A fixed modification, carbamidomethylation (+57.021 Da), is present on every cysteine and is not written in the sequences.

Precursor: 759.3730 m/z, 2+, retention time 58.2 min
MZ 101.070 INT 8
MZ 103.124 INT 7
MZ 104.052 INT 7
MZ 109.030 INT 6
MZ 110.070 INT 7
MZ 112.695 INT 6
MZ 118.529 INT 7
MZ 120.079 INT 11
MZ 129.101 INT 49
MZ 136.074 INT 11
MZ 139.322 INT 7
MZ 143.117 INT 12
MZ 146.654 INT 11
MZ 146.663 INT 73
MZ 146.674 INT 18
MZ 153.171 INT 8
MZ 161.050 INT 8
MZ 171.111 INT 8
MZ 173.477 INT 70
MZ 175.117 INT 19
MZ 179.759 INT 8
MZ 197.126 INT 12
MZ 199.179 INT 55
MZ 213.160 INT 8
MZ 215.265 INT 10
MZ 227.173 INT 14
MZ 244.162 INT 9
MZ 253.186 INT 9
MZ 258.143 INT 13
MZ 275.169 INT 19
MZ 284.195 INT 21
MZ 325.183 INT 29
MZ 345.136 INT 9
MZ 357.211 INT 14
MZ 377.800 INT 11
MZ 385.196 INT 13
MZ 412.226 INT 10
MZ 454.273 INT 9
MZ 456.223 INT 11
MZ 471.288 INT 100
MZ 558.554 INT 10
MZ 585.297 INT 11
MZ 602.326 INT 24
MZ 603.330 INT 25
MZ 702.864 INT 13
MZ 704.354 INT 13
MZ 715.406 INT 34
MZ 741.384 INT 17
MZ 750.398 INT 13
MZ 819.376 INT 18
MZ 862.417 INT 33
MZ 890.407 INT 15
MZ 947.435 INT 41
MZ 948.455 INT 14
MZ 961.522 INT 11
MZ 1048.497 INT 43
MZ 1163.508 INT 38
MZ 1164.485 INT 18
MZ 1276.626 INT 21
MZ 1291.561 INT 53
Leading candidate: ILGADTGADLEETGR, 0.99
PTMs: none
Error: -3.6 ppm
Share of listed intensity explained: 25%
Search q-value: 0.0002
Observed mass: 1516.731 Da
Residues whose order the peaks leave open: D5-T6, L10-G14
Ion assignments: y1 (175.12), a2 (199.18), b2 (227.17), b3 (284.20), internal GADT (345.14), y6 (704.35), y7 (819.38), y8 (890.41), y9 (947.44), y11 (1163.51), y13 (1291.56)

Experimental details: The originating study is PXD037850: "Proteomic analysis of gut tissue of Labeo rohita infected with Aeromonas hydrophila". Species sampled: Labeo rohita. Experimental condition: material: intestine tissue; treatment: vehicle (PBS injection); time: 48 hours post infection. Proteolysis was carried out with trypsin. The measurements used Orbitrap Fusion as the mass spectrometer and HCD for fragmentation.